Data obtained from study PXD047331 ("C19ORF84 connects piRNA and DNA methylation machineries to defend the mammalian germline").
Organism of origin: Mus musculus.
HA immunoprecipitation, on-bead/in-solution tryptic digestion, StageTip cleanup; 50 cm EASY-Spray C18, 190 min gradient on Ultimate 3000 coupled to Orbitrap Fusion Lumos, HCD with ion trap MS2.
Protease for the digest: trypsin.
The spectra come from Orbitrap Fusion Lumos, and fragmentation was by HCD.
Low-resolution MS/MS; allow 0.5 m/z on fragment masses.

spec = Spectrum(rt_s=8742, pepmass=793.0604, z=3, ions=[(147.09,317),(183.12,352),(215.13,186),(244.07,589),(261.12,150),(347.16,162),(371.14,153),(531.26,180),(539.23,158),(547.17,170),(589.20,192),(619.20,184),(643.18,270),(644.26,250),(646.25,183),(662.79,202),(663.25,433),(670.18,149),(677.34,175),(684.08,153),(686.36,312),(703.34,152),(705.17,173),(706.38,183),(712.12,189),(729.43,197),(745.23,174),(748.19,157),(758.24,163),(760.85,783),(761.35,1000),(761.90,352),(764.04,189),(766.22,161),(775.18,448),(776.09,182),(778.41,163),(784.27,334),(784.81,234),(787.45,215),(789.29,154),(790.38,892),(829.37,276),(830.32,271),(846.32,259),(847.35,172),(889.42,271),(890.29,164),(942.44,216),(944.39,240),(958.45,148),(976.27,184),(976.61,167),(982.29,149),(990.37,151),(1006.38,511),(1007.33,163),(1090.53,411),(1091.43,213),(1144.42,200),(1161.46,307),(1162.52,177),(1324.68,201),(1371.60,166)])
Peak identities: 147.09 is y(1); 244.07 is y(2); 643.18 is y(6); 790.38 is y(7); 889.42 is y(8); 1090.53 is y(10); 1161.46 is y(11); 1371.60 is y(13); 686.36 is y(13)²⁺; 766.22 is y(14)²⁺; 531.26 is b(5); 846.32 is b(8); 1006.38 is b(9); 958.45 is y(9)-H2O; 677.34 is y(13)-H2O²⁺; 944.39 is b(18)-H2O²⁺; 847.35 is b(8)+i; 890.29 is y(8)+i; 1007.33 is b(9)+i; 1091.43 is y(10)+i; 1162.52 is y(11)+i
First choice: IGC(+57.02)SLSEVC(+57.02)PLANSVFGNLDPK (prob. 90%)
Molecular formula: C102H165N27O34S2 | Backbone bonds with an ion: 10 of 21 | Protein match: Serine/threonine-protein kinase 31 (Stk31, Q99MW1) | Organism: Mus musculus | Order taken from the database: I1-L5, S6-V8, P10-L11, N13-S14, G17-D20